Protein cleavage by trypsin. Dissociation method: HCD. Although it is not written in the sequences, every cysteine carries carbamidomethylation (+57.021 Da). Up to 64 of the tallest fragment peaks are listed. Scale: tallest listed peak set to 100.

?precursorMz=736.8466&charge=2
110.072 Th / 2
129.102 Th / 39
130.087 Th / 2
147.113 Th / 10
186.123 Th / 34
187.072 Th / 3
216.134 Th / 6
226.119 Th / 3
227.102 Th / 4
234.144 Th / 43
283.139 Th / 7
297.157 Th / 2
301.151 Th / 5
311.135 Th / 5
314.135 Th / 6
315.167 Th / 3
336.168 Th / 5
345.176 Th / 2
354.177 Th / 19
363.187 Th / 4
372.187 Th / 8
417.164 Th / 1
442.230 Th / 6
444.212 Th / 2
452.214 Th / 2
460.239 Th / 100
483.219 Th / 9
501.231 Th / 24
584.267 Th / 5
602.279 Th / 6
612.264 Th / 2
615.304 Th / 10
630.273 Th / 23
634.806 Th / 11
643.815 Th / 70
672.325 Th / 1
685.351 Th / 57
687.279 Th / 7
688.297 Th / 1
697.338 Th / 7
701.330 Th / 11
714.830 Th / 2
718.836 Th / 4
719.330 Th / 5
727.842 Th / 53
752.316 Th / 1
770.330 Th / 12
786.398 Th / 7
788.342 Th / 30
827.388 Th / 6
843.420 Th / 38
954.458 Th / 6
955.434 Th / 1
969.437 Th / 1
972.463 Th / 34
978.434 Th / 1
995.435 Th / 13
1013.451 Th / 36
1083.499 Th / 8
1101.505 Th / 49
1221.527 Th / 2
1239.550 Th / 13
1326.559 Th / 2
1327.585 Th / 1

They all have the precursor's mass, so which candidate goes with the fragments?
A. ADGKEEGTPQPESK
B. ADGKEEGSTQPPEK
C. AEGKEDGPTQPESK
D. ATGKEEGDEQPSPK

Option A. Matched b and y ions: 19 for A, 13 for B, 11 for C and 5 for D.

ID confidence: 99%
Peak assignments:
129.102,y1-H2O+
130.087,y1-NH3+
147.113,y1+
186.123,GK internal
187.072,b2+
216.134,y2-H2O+
226.119,PQ internal
227.102,PE internal
234.144,y2+
297.157,GKE-H2O internal
301.151,DGK internal
314.135,PES internal
315.167,GKE internal
345.176,y3-H2O+
354.177,b4-H2O+
363.187,y3+
372.187,b4+
417.164,EEGT internal
442.230,y4-H2O+
452.214,PQPE internal
460.239,y4+
483.219,b5-H2O+
501.231,b5+
602.279,a6+
612.264,b6-H2O+
615.304,y11++
630.273,b6+
634.806,y12-H2O++
643.815,y12++
685.351,y6+
701.330,y13++
727.842,p-H2O++
770.330,b8-H2O+
786.398,y7+
788.342,b8+
843.420,y8+
954.458,y9-H2O+
955.434,y9-NH3+
972.463,y9+
995.435,b10-H2O+
1013.451,b10+
1083.499,y10-H2O+
1101.505,y10+
1221.527,b12-H2O+
1239.550,b12+